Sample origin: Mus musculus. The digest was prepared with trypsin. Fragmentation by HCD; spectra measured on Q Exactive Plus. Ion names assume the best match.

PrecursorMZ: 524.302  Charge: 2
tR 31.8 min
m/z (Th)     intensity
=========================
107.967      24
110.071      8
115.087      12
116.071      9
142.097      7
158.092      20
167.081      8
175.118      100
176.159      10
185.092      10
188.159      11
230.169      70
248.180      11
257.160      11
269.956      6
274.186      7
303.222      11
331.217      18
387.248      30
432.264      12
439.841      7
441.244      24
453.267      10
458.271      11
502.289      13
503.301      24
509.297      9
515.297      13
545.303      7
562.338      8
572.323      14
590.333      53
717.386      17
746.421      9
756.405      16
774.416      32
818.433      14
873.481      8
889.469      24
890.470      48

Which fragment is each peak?
175.118 [y1], 274.186 [y2], 458.271 [y4], 545.303 [y5], 717.386 [y7], 331.217 [b1], 432.264 [b2], 503.301 [b3], 590.333 [b4], 774.416 [b6], 873.481 [b7], 158.092 [y1-NH3], 257.160 [y2-NH3], 441.244 [y4-NH3], 572.323 [b4-H2O], 756.405 [b6-H2O], 303.222 [a1], 562.338 [a4], 746.421 [a6], 515.297 [precursor-H2O 2+], 167.081 [int SP-H2O], 185.092 [int SP], 230.169 [cleaved tag]

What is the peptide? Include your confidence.
[+229.1629]-TTASPSVR
Estimated confidence: firm, 99%

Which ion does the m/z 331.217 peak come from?
The ion b1 gives the peak at m/z 331.217; it corresponds to the first residue (T), charge 1+.